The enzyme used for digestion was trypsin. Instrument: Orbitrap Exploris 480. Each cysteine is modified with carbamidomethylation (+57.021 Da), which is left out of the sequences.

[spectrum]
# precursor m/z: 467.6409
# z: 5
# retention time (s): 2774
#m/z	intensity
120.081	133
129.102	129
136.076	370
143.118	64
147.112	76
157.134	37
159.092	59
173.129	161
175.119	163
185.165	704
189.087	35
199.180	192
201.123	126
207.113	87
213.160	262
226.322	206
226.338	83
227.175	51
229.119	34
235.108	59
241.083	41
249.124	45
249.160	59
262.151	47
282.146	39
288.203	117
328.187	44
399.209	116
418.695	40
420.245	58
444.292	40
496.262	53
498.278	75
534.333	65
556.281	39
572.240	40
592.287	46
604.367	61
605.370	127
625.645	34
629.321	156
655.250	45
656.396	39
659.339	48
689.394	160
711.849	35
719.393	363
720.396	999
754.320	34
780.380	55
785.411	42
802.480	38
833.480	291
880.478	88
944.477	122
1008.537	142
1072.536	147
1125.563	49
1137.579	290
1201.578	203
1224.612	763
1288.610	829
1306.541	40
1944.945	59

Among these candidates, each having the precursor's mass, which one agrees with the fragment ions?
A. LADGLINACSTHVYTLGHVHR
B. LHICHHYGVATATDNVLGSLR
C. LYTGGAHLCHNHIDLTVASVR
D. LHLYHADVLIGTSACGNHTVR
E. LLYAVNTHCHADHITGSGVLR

E, namely LLYAVNTHCHADHITGSGVLR. Matched b and y ions stand at 1 for A, 2 for B, 1 for C, 1 for D and 10 for E.

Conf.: confident, 99%
Peak annotations: 136.076 [immonium Y]; 175.119 [y1]; 199.180 [a2]; 227.175 [b2]; 288.203 [y2]; 444.292 [y4]; 592.287 [y16+++]; 689.394 [y7]; 711.849 [y13++]; 780.380 [y14++]; 802.480 [y8]; 1944.945 [y18]
Further peaks fit a co-eluting peptide: ISEQFTAM[Oxidation]FRR, 3+, precursor 467.90. Ions: 201.123 [b2]; 944.477 [y7]; 1072.536 [y8]; 1201.578 [y9]; 1288.610 [y10]